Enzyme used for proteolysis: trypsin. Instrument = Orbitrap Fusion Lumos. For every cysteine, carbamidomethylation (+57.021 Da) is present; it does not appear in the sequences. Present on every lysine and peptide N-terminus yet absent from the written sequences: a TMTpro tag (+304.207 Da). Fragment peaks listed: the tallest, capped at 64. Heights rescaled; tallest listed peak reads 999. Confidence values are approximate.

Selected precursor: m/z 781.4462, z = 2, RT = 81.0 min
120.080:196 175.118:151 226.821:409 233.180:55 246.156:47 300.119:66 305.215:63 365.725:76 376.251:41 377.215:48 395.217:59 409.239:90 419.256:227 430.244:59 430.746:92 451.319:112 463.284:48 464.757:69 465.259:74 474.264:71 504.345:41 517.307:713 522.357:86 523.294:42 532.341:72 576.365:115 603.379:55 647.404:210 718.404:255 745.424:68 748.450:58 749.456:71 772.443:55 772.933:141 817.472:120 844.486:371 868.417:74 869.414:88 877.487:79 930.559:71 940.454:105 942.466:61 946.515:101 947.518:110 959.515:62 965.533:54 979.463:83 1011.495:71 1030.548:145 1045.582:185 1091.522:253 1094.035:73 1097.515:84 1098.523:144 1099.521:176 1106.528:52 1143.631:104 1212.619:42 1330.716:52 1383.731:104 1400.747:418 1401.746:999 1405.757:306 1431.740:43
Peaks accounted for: y1 (175.118), y2 (246.156), y5 (517.307), y7 (745.424), y8 (844.486), y9 (959.515), y10 (1030.548), y11 (1143.631), b1 (419.256), b2 (532.341), b3 (603.379), b4 (718.404), b5 (817.472), b6 (930.559), b7 (1045.582), a2 (504.345), parent-H2O++ (772.443), parent-NH3++ (772.933), tag ion (305.215)
Interpretation: NIADVLDATVAR (near certain)
Modifications: only the fixed ones | Calculated mass: 1560.8796 Da | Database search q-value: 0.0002